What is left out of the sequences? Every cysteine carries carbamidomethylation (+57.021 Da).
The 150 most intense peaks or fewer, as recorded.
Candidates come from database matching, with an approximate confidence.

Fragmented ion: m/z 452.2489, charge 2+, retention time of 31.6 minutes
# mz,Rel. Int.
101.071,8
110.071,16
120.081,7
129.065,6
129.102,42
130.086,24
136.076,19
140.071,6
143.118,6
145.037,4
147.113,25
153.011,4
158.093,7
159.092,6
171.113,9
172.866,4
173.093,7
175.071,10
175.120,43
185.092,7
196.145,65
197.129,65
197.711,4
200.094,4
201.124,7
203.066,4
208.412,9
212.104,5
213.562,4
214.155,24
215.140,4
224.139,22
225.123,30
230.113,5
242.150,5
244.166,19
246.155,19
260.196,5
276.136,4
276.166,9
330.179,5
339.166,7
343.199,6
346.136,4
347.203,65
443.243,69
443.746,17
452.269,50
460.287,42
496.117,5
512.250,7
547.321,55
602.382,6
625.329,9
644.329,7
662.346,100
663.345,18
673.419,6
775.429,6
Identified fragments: 101.071 = a1; 158.093 = y1-NH3; 173.093 = int(TA); 175.071 = int(DS-CO); 175.120 = y1; 197.129 = int(LT-H2O); 201.124 = int(SL); 203.066 = int(DS); 214.155 = a2; 215.140 = int(LT); 224.139 = b2-H2O; 225.123 = b2-NH3; 242.150 = b2; 246.155 = y2; 330.179 = y3-NH3; 339.166 = b3-H2O; 347.203 = y3; 443.243 = parent-H2O++; 443.746 = parent-H2O++ iso1; 460.287 = y4; 547.321 = y5; 644.329 = y6-H2O; 662.346 = y6; 663.345 = y6 iso1; 775.429 = y7
Leading candidate: QLDSLTAR, 0.99
Formula: C37H66N12O14
Explained intensity: 61%
Neutral mass: 902.483 Da
Order taken from the database: none

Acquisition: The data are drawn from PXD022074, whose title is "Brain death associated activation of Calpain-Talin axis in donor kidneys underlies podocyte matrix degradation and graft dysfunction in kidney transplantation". The sample was taken from Homo sapiens. Proteolysis: trypsin. The measurements were made on Q Exactive HF.